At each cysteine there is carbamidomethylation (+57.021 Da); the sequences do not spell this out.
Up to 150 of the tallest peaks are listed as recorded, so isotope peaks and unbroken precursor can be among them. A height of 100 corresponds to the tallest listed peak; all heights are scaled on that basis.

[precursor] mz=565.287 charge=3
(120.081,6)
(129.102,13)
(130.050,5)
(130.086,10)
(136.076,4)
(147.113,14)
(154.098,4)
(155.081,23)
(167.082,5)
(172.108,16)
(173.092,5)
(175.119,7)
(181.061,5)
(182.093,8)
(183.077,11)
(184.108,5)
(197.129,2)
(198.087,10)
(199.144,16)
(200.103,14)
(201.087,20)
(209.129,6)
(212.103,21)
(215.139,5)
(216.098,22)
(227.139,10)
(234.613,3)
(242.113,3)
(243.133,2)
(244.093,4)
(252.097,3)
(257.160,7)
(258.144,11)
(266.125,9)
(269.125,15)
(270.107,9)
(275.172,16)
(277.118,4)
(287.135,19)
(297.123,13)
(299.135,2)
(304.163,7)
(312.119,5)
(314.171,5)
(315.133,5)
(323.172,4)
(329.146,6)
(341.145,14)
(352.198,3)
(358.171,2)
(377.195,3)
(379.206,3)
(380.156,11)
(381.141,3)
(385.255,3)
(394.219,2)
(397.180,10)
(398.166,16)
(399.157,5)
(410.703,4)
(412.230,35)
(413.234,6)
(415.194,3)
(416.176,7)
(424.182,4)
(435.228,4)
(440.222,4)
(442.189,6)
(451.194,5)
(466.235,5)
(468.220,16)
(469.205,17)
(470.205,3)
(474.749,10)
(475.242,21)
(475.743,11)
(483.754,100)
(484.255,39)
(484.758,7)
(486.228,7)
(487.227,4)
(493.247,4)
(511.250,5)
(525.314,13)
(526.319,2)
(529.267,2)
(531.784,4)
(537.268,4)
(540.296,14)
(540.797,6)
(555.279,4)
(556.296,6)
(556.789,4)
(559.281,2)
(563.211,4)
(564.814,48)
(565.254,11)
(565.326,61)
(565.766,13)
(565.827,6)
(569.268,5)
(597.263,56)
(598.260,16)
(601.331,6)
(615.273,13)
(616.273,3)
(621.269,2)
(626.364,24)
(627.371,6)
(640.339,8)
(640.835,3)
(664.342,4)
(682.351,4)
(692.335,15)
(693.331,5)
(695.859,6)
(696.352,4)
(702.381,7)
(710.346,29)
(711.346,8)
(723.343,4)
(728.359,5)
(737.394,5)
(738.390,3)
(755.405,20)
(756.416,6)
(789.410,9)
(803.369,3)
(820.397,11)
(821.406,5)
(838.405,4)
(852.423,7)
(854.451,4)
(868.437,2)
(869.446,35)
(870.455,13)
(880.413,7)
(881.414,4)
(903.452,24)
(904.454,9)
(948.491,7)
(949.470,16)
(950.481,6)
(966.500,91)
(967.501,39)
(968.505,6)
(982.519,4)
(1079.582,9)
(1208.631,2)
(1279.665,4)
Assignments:
* 147.113 = y1
* 275.172 = y2
* 412.230 = y3
* 525.314 = y4
* 755.405 = y6
* 869.446 = y7
* 435.228 = y7++
* 966.500 = y8
* 483.754 = y8++
* 1079.582 = y9
* 540.296 = y9++
* 1208.631 = y10
* 1279.665 = y11
* 640.339 = y11++
* 200.103 = b2
* 287.135 = b3
* 415.194 = b4
* 486.228 = b5
* 615.273 = b6
* 728.359 = b7
* 710.346 = b13++
* 129.102 = y1-H2O
* 130.086 = y1-NH3
* 257.160 = y2-H2O
* 258.144 = y2-NH3
* 394.219 = y3-H2O
* 737.394 = y6-H2O
* 852.423 = y7-NH3
* 948.491 = y8-H2O
* 949.470 = y8-NH3
* 474.749 = y8-H2O++
* 475.242 = y8-NH3++
* 531.784 = y9-NH3++
* 182.093 = b2-H2O
* 183.077 = b2-NH3
* 269.125 = b3-H2O
* 270.107 = b3-NH3
* 397.180 = b4-H2O
* 398.166 = b4-NH3
* 468.220 = b5-H2O
* 469.205 = b5-NH3
* 597.263 = b6-H2O
* 172.108 = a2
* 559.281 = parent-H2O+++
* 173.092 = internal AE-CO
* 184.108 = internal PN-CO
* 198.087 = internal SQ-H2O
* 201.087 = internal AE
* 212.103 = internal PN
* 215.139 = internal EL-CO
* 216.098 = internal SQ
* 243.133 = internal EL
* 266.125 = internal HQ
* 314.171 = internal AEL
* 329.146 = internal QAE
* 358.171 = internal ASQA
* 379.206 = internal IHQ
* 416.176 = internal SQAE
* 555.279 = internal PNE[+14.0157]SI
* 692.335 = internal PNE[+14.0157]SIH
* 413.234 = y3 M+1
* 470.205 = b5-NH3 M+1
* 475.743 = y8-NH3++ M+1
* 484.255 = y8++ M+1
* 484.758 = y8++ M+2
* 487.227 = b5 M+1
* 526.319 = y4 M+1
* 540.797 = y9++ M+1
* 616.273 = b6 M+1
* 870.455 = y7 M+1
* 950.481 = y8-NH3 M+1
* 967.501 = y8 M+1
* 968.505 = y8 M+2
Top candidate: QASQAELPNE[+14.0157]SIHQK
Chance of being right: 0.40

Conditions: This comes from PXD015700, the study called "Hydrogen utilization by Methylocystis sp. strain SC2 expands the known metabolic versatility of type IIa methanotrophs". Sampled organism(s): Methylocystis hydrogenophila. Experimental condition: strain: SC2; material: cells. The digestion used trypsin. Data were collected on Q Exactive.